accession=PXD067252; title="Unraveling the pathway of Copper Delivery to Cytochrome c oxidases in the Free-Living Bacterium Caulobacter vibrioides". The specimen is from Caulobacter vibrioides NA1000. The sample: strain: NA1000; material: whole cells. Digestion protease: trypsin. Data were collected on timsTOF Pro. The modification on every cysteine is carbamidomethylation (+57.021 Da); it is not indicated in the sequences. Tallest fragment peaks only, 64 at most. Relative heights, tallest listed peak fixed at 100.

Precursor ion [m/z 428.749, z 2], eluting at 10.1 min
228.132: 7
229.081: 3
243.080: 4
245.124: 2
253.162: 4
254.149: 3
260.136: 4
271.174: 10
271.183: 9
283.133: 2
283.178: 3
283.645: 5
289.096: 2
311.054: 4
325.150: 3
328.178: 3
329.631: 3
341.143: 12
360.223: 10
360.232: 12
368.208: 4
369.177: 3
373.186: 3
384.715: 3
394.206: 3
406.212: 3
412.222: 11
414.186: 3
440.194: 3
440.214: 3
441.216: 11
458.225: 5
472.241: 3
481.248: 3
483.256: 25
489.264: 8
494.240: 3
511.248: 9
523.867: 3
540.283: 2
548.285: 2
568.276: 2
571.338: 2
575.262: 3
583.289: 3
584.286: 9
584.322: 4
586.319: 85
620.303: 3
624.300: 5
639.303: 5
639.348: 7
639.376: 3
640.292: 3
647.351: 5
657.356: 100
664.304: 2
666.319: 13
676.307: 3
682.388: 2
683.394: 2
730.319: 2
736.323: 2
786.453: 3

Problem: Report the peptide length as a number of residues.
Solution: Peptide length = 9 residues.

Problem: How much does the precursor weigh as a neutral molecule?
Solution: Computed: 855.483 Da. Method: (m/z − 1.00728) × 2.

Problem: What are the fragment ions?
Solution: 253.162 b3-H2O | 254.149 b3-NH3 | 271.174 b3 | 341.143 internal PEGG | 360.223 y4 | 384.715 y8-NH3++ | 440.214 internal PEGGV | 472.241 y5-NH3 | 489.264 y5 | 586.319 y6 | 639.348 y7-H2O | 657.356 y7

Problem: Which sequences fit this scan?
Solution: AKAPEGGVK (99%)

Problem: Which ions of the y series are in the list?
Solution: y4, y5, y6 and y7.